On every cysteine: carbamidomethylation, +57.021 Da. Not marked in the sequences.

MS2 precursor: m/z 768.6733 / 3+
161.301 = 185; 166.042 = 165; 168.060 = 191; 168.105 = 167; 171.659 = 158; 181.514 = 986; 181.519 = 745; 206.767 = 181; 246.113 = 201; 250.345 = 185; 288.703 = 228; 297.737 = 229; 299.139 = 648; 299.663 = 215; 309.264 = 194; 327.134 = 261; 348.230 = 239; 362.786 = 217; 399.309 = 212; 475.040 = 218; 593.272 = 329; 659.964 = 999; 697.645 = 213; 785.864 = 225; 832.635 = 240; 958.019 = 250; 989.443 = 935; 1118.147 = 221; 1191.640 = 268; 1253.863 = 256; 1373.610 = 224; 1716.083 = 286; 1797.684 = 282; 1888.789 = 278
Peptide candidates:
1. YYPQDIAM(+15.99)HSFENVASMER, probability 60%
Measured neutral mass: 2302.998 Da
Fragment annotation:
161.301 = 185 (unassigned); 166.042 = 165 (unassigned); 168.060 = 191 (unassigned); 168.105 = 167 (unassigned); 171.659 = 158 (unassigned); 181.514 = 986 (unassigned); 181.519 = 745 (unassigned); 206.767 = 181 (unassigned); 246.113 = 201 (unassigned); 250.345 = 185 (unassigned); 288.703 = 228 (unassigned); 297.737 = 229 (unassigned); 299.139 = 648 (a2); 299.663 = 215 (unassigned); 309.264 = 194 (unassigned); 327.134 = 261 (b2); 348.230 = 239 (unassigned); 362.786 = 217 (unassigned); 399.309 = 212 (unassigned); 475.040 = 218 (unassigned); 593.272 = 329 (y5); 659.964 = 999 (y17^3+); 697.645 = 213 (unassigned); 785.864 = 225 (unassigned); 832.635 = 240 (unassigned); 958.019 = 250 (unassigned); 989.443 = 935 (y17^2+); 1118.147 = 221 (unassigned); 1191.640 = 268 (unassigned); 1253.863 = 256 (unassigned); 1373.610 = 224 (unassigned); 1716.083 = 286 (unassigned); 1797.684 = 282 (unassigned); 1888.789 = 278 (unassigned)

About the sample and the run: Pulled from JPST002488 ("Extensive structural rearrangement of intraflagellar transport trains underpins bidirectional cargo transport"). The origin of the sample is Chlamydomonas reinhardtii. Recorded for this sample: strain: CC-4422 (dhc1b-3, mt+); genotype: dhc1b-3 temperature-sensitive dynein-2 heavy chain mutant; material: cilia; treatment: 34 °C for 10 hours, in situ DSSO cross-linking; medium: Tris-acetate-phosphate (TAP); extract: DSSO cross-linked peptides, size exclusion chromatography fraction; fraction: SEC C4. The protease used was trypsin. The mass spectrometer was Orbitrap Eclipse.